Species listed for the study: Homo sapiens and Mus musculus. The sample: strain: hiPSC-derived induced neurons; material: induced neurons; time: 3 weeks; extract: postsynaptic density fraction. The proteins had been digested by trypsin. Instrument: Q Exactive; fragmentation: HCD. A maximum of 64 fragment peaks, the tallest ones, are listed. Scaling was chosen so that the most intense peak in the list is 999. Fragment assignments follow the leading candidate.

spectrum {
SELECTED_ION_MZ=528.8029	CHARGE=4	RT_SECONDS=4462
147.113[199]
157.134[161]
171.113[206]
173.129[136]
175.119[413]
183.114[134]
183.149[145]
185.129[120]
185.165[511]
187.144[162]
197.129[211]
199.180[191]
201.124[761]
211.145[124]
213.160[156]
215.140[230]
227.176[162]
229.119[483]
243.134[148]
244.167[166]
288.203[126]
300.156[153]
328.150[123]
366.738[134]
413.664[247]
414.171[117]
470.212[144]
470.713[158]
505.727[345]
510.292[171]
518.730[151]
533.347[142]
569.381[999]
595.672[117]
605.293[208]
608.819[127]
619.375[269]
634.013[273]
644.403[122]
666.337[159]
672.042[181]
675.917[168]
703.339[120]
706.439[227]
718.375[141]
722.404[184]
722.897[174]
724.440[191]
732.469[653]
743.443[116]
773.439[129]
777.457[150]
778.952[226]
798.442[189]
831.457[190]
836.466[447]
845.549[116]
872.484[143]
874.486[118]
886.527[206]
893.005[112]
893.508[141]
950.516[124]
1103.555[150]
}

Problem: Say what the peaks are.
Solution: 175.119 (y1), 288.203 (y2), 569.381 (y5), 798.442 (y8), 722.404 (y13²⁺), 778.952 (y14²⁺), 836.466 (y15²⁺), 893.005 (y16²⁺), 595.672 (y16³⁺), 950.516 (y17²⁺), 634.013 (y17³⁺), 213.160 (b2), 185.165 (a2), 893.508 (y16²⁺ 13C)

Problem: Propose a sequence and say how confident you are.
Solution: VLDLDLFRVDKGGDPALIR
Estimated confidence: 0.99